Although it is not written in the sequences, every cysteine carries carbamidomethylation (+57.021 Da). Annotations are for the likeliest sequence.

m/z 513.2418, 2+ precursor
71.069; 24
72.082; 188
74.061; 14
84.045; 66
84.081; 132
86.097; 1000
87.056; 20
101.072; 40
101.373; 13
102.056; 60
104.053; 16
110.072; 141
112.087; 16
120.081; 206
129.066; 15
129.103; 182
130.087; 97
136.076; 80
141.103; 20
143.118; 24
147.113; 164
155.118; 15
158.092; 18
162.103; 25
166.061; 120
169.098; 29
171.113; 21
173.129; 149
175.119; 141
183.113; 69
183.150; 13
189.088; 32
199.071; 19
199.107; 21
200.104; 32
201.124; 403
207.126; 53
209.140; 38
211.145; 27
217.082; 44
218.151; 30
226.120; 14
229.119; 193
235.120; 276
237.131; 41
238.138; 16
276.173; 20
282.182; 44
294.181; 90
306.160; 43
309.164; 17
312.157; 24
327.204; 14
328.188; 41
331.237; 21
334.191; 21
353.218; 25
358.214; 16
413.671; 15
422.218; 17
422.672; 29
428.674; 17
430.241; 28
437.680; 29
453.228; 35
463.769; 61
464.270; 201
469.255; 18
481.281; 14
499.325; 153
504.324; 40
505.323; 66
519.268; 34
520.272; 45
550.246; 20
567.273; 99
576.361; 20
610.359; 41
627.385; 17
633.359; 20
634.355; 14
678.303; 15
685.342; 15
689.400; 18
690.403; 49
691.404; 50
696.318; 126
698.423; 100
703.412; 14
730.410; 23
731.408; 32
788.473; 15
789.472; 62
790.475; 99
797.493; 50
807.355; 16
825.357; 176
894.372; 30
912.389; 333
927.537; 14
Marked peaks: 175.119: y1, 306.160: y2, 453.228: y3, 567.273: y4, 696.318: y5, 825.357: y6, 912.389: y7, 201.124: b2, 158.092: y1-NH3, 550.246: y4-NH3, 678.303: y5-H2O, 894.372: y7-H2O, 183.113: b2-H2O, 312.157: b3-H2O, 173.129: a2, 189.088: internal SE-CO, 199.071: internal SE-H2O, 217.082: internal SE, 84.045: imm E-H2O, 86.097: imm L/I, 87.056: imm N, 102.056: imm E, 104.053: imm M, 112.087: imm R-NH3, 120.081: imm F
Matches:
  ISEENFMR	very high
PTMs: none
Molecular formula: C43H68N12O15S
Monoisotopic mass: 1024.4648 Da
Matched intensity: 45%
Bonds covered: 7 of 7
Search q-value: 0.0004
Protein match: Outer membrane protein SusC (PBR_1234, D8E073)
Location: 618-625
Organism: Segatella baroniae
Neutral mass: 1024.469 Da
Order not shown by the fragments: none
Probably mixed in: DLVAQPALAK, charge 2, m/z 513.30; its peaks: 147.113: y1, 218.151: y2, 229.119: b2, 328.188: b3, 331.237: y3, 499.325: y5, 627.385: y6, 698.423: y7, 797.493: y8

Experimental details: Species: Segatella baroniae B14. Experimental condition: strain: B14; material: cells; medium: M2-B. The peptides come from proteins digested with trypsin. The mass spectrometer used was Q Exactive HF, with HCD as the fragmentation method.